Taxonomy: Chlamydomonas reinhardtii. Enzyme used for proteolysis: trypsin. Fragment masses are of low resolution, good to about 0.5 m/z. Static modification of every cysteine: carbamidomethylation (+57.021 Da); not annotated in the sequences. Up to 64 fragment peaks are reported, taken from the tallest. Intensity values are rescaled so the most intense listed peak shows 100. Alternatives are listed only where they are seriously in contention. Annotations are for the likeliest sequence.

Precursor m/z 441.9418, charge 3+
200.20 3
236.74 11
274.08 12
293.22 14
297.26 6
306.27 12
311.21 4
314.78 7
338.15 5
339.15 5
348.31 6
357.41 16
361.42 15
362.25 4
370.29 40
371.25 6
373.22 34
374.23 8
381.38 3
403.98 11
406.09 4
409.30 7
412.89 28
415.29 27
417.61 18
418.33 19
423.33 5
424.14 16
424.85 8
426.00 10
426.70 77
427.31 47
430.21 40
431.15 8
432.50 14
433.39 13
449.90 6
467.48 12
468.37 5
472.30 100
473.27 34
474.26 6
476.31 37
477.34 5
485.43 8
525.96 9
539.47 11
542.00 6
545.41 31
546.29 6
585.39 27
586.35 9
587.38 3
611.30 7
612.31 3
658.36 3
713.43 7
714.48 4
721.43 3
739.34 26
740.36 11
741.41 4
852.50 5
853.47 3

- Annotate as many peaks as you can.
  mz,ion
236.74,y4^2
274.08,y2
293.22,y5^2
306.27,b6^2
338.15,b3-NH3
357.41,y6^2
361.42,b7-H2O^2
370.29,b7^2
373.22,y3
374.23,y3 iso1
426.70,b8^2
449.90,y8^2
467.48,b9-H2O^2
472.30,y4
473.27,y4 iso1
476.31,b9^2
485.43,y9^2
525.96,b10^2
542.00,y10^2
585.39,y5
586.35,y5 iso1
611.30,b6
612.31,b6 iso1
713.43,y6
714.48,y6 iso1
739.34,b7
740.36,b7 iso1
852.50,b8

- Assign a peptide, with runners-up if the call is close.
  QILAGQQIVVVR
Certainty: 0.99

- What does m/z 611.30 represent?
  The ion b6 gives the peak at m/z 611.30; it corresponds to the first 6 residues (QILAGQ), charge 1+.